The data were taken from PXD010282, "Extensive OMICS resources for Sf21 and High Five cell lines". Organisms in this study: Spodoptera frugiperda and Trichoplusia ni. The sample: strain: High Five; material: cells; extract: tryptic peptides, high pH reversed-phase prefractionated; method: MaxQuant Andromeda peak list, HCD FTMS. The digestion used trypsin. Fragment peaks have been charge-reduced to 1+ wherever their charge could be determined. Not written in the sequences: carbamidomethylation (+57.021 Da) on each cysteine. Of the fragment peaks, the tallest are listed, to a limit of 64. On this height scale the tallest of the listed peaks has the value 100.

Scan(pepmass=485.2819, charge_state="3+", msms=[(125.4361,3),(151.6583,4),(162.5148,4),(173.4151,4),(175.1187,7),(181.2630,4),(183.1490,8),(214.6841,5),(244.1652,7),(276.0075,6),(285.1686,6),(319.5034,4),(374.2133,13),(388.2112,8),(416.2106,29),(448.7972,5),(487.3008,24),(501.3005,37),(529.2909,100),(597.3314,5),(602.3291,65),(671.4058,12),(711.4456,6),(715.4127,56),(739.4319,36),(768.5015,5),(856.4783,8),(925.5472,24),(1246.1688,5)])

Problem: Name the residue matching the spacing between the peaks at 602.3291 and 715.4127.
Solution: That is a gap of 113.0836, so it matches leucine or isoleucine (L/I) (residue mass 113.0841).

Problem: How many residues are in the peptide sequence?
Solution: Length: 13 residues.

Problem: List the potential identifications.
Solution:
1. RGAMIPLLDLAQR 0.99

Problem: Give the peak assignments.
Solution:
529.2909  b5
602.3291  y5
715.4127  y6
501.3005  a5
739.4319  b7
416.2106  b4
925.5472  y8
487.3008  y4
374.2133  y3
388.2112  a4
175.1187  y1
285.1686  b3

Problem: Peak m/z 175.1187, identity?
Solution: The ion observed at m/z 175.1187 is y1. It represents the last residue (R), charge 1+.

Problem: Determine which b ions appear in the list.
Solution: b3, b4, b5 and b7.

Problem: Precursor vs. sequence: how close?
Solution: The deviation from the calculated m/z of 485.2818 is +0.3 ppm.

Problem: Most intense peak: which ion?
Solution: The ion at m/z 529.2909 is b5, corresponding to the first 5 residues (RGAMI), charge 1+.